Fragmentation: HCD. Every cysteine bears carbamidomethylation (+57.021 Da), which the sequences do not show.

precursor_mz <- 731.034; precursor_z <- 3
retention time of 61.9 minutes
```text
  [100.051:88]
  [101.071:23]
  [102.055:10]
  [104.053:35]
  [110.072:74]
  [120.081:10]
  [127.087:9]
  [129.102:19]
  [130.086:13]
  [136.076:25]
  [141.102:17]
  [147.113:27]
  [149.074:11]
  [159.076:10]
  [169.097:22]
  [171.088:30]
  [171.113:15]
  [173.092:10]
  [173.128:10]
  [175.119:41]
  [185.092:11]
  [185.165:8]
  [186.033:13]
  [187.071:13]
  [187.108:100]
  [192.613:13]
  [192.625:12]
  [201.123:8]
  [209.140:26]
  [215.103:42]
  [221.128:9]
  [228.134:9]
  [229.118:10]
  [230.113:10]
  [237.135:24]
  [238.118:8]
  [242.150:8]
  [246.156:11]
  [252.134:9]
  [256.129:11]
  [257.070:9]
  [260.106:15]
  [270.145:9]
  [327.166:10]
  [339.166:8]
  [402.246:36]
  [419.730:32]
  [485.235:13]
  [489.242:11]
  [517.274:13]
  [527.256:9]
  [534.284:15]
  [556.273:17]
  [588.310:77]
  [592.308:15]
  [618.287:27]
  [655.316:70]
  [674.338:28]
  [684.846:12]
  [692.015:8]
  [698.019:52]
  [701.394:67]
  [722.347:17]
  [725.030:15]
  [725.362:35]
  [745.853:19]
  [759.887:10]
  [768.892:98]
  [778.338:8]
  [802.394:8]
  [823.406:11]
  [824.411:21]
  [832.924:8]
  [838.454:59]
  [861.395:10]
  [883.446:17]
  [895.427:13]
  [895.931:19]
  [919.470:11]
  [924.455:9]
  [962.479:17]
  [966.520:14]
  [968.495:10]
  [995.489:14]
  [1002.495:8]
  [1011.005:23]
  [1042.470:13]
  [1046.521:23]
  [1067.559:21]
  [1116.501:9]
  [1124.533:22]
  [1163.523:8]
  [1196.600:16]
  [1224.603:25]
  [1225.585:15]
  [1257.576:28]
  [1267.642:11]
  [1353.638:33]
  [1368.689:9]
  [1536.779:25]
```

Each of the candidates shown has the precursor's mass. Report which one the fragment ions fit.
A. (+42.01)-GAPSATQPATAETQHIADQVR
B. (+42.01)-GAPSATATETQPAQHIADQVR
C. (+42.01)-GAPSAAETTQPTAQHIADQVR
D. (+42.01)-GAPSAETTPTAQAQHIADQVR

Answer: A
Looking at matched b and y ions, we get 32 for A, 19 for B, 17 for C and 17 for D.

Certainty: strong
Annotation: 101.07 -> imm Q, 102.06 -> imm E, 110.07 -> imm H, 141.10 -> AP-CO internal, 159.08 -> SA internal, 169.10 -> AP internal, 173.09 -> AT internal, 175.12 -> y1, 185.09 -> PS internal, 187.07 -> AD internal, 228.13 -> QV internal, 230.11 -> TQ internal, 238.12 -> APS-H2O internal, 252.13 -> PAT-H2O internal, 256.13 -> APS internal, 270.15 -> PAT internal, 327.17 -> TQP internal, 402.25 -> y3, 419.73 -> y7(2+), 485.24 -> PSATQ internal, 517.27 -> y4, 527.26 -> b6, 534.28 -> y9(2+), 588.31 -> y5, 655.32 -> b7, 674.34 -> y19(3+), 684.85 -> y12(2+), 698.02 -> y20(3+), 701.39 -> y6, 725.03 -> parent-H2O(3+), 725.36 -> parent-NH3(3+), 745.85 -> b15(2+), 759.89 -> y14-H2O(2+), 768.89 -> y14(2+), 802.39 -> b16(2+), 823.41 -> b9, 824.41 -> y15-NH3(2+), 832.92 -> y15(2+), 838.45 -> y7, 883.45 -> y16(2+), 895.43 -> b18(2+), 895.93 -> b18(2+) M+1, 924.46 -> b10, 962.48 -> y18(2+), 966.52 -> y8, 995.49 -> b11, 1002.50 -> y19-NH3(2+), 1011.01 -> y19(2+), 1046.52 -> y20(2+), 1067.56 -> y9, 1124.53 -> b12, 1196.60 -> y10, 1225.59 -> b13, 1267.64 -> y11, 1353.64 -> b14, 1368.69 -> y12, 1536.78 -> y14